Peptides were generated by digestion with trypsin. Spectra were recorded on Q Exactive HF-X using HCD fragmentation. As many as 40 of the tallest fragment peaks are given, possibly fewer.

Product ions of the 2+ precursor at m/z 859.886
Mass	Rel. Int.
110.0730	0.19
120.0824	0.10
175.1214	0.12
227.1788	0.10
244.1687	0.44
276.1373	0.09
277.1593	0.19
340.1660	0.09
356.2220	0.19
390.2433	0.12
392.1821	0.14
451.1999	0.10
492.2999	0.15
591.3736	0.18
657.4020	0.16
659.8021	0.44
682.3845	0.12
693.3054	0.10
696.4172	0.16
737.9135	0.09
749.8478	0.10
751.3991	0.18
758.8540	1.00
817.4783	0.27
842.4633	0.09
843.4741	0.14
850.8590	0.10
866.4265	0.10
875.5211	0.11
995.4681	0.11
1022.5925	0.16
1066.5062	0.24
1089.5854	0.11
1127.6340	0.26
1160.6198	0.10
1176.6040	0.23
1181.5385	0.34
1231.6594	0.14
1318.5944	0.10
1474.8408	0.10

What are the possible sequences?
SDPTHDAEDATAFWR (confidence 0.99)

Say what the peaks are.
| m/z | ion |
|---|---|
| 175.1214 | y1 |
| 751.3991 | y6 |
| 866.4265 | y7 |
| 995.4681 | y8 |
| 1066.5062 | y9 |
| 1181.5385 | y10 |
| 1318.5944 | y11 |
| 659.8021 | y11^2+ |
| 758.8540 | y13^2+ |
| 749.8478 | y13-H2O^2+ |
| 451.1999 | int DPTH |
| 110.0730 | imm(H) |
| 120.0824 | imm(F) |
Likely interfering peptide: LLQHVGQVFPNQLPK/2 at m/z 859.50, with b2 227.1788, y2 244.1687, b4 492.2999, y6 696.4172, b8 875.5211, b9 1022.5925, y10 1127.6340, b13 1474.8408